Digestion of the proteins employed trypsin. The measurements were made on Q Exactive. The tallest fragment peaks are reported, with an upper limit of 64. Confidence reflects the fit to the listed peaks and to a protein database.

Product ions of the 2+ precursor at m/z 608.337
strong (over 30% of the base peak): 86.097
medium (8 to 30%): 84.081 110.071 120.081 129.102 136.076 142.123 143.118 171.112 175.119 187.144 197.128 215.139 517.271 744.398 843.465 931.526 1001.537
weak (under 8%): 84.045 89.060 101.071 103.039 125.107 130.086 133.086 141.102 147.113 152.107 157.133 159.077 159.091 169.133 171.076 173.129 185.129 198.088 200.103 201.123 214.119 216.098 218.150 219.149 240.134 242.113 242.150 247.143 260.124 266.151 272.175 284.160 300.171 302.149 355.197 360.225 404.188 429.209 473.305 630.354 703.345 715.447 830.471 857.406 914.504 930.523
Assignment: LTSAVNLLNDR
Confidence in the match: 99%
Not ruled out: none found
Mods: none; Elemental formula: C51H90N16O18; Monoisotopic mass: 1214.6619 Da; Cleavages seen: 8 of 10; Measured neutral mass: 1214.659 Da; Stretches of unproven order: L1-T2, N9-D10
Interpreted peaks:
m/z 86.097: immonium L/I
m/z 744.398: y6
m/z 175.119: y1
m/z 187.144: a2
m/z 1001.537: y9
m/z 171.112: int AV
m/z 215.139: b2
m/z 143.118: int AV-CO
m/z 843.465: y7
m/z 517.271: y4
m/z 197.128: b2-H2O
m/z 630.354: y5
m/z 284.160: b3-H2O
m/z 159.077: int SA
m/z 914.504: y8
m/z 404.188: y3
m/z 355.197: b4-H2O
m/z 214.119: int VN
m/z 260.124: int TSA
m/z 242.113: int TSA-H2O